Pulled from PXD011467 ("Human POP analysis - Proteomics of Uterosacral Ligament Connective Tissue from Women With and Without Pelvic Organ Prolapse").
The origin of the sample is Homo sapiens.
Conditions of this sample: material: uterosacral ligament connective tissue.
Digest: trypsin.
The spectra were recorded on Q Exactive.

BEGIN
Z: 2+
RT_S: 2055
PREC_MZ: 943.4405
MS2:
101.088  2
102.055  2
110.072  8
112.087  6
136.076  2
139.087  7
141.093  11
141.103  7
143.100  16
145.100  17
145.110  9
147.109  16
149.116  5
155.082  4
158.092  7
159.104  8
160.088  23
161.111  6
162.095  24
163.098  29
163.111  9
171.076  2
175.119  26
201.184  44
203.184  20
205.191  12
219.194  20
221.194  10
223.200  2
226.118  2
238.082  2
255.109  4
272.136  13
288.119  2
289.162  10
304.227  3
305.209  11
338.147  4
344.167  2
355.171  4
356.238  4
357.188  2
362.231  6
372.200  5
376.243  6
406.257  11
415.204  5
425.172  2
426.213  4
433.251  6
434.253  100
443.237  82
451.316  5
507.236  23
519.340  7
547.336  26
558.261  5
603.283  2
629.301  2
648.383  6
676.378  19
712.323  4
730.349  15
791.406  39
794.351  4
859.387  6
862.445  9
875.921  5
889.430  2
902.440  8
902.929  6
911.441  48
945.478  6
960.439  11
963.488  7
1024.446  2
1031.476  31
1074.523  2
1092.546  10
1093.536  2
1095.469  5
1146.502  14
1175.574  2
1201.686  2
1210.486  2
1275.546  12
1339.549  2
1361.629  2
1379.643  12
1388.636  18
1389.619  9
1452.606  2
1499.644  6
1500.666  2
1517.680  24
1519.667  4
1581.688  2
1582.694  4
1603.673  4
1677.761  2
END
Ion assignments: y1 = 175.119; y2 = 289.162; y4 = 507.236; y7 = 794.351; y9 = 1024.446; y10 = 1095.469; y11 = 1210.486; y12 = 1339.549; y13 = 1452.606; b1 = 434.253; b2 = 547.336; b3 = 676.378; b4 = 791.406; b5 = 862.445; b6 = 963.488; b7 = 1092.546; b10 = 1379.643; y1-17 = 158.092; y2-17 = 272.136; y3-64 = 372.200; y4-64 = 443.237; y5-64 = 558.261; y6-64 = 629.301; y7-64 = 730.349; y8-64 = 859.387; y9-64 = 960.439; y10-64 = 1031.476; y11-64 = 1146.502; y12-64 = 1275.546; b6-18 = 945.478; b7-18 = 1074.523; b8-18 = 1175.574; b10-18 = 1361.629; a1 = 406.257; a2 = 519.340; a3 = 648.383; precursor-64^2 = 911.441; internal-DAT = 288.119; Imm-E = 102.055; Imm-R-17 = 112.087; intact tag = 305.209
Candidate: (+304.21)-ELEDATETADAM(+15.99)NR
Est. probability: 0.99
Formula: C68[13C]7H124N21[15N]O32S
Precursor mass error: -0.7 ppm
Bond coverage: 10 of 13
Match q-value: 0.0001
Protein match: Myosin-9 (MYH9, P35579)
Location: 1899-1912
Taxon: Homo sapiens
Measured neutral mass: 1884.866 Da
Order not shown by the fragments: T8-D10, A11-M12